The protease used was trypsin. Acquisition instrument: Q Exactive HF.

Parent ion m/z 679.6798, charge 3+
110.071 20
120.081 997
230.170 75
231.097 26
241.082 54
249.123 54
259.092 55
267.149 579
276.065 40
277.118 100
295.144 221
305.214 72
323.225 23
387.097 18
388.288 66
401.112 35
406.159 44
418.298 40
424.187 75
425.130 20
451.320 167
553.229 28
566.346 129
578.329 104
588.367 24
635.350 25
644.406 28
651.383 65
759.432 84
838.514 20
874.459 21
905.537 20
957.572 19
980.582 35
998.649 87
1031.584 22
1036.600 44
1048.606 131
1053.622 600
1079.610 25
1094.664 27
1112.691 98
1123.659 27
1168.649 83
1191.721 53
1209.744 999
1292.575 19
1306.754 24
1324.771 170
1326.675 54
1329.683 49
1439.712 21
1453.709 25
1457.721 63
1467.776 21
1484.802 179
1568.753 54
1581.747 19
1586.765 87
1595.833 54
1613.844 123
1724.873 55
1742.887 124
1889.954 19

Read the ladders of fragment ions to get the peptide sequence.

A neutral mass of 2036.018 Da follows from the precursor at m/z 679.6798 with charge 3+.

y series (read from the C-terminus; start 19.018, water plus a proton):
y1 451.320: +432.302 = K(+304.21)
y2 566.346: +115.026 = D
y3 998.649: +432.303 = K(+304.21)
y4 1112.691: +114.042 = N
y5 1209.744: +97.053 = P
y6 1324.771: +115.027 = D
y7 1484.802: +160.031 = C(+57.02)
y8 1613.844: +129.042 = E
y9 1742.887: +129.043 = E
y10 1889.954: +147.067 = F
What is left from the last y ion to MH+: 147.07 = F

b series, reading in from the N-terminus, initial value a proton (1.007):
b2 295.144: +294.137 = maybe F + F
b3 424.187: +129.043 = E
b4 553.229: +129.042 = E

Calculated mass 2036.017 Da; matched peptide FFEEC(+57.02)DPNK(+304.21)DK(+304.21).

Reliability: very strong, 99%
Marked peaks:
mz,ion
120.081,imm(F)
231.097,int. EE-CO
241.082,int. EE-H2O
249.123,int. FE-CO
259.092,int. EE
267.149,a2+
276.065,int. C(+57.02)D
277.118,int. FE
295.144,b2+
305.214,whole tag
406.159,int. FEE
424.187,b3+
451.320,y1+
553.229,b4+
566.346,y2+
644.406,int. PNK(+304.21)
759.432,int. DPNK(+304.21)
998.649,y3+
1112.691,y4+
1209.744,y5+
1306.754,y6-H2O+
1324.771,y6+
1467.776,y7-NH3+
1484.802,y7+
1595.833,y8-H2O+
1613.844,y8+
1724.873,y9-H2O+
1742.887,y9+
1889.954,y10+